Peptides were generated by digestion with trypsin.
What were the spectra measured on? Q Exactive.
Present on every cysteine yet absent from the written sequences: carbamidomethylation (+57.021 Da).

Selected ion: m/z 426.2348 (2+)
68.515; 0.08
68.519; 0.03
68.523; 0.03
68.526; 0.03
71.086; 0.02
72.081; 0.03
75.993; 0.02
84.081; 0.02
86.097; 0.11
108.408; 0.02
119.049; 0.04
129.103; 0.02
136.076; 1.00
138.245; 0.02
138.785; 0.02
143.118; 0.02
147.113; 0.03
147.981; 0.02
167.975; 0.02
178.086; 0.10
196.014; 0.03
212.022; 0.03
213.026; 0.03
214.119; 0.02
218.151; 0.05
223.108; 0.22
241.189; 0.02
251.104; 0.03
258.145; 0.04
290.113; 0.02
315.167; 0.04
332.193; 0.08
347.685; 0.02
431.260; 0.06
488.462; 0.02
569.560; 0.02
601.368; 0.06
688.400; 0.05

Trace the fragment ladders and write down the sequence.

Given a precursor m/z of 426.2348 and a charge of 2+, the neutral mass equals 850.455 Da.

Starting from water plus a proton (19.018), the y series reads from the C-terminus:
y1 147.113: +128.095 = K
y2 218.151: +71.038 = A
y3 332.193: +114.042 = N
y4 431.260: +99.067 = V
y6 601.368: +170.108 = a mass that would fit A + V, or G + L/I
y7 688.400: +87.032 = S
From the final y ion to the whole peptide (MH+): 163.06 = Y

What the steps support is YS<170.108>VNAK; they leave the rest open.

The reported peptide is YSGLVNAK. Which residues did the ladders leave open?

Gap 170.108 -> GL (170.106)
Whole peptide: calculated 850.455 Da, measured 850.455.

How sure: 99%
Explained peaks: 136.076 -> immonium Y, 223.108 -> a2, 86.097 -> immonium L/I, 332.193 -> y3, 601.368 -> y6, 431.260 -> y4, 688.400 -> y7, 218.151 -> y2, 258.145 -> internal-SGL, 315.167 -> y3-NH3, 147.113 -> y1, 251.104 -> b2, 72.081 -> immonium V, 290.113 -> b3-H2O, 84.081 -> immonium K-NH3, 214.119 -> internal-VN, 129.103 -> y1-H2O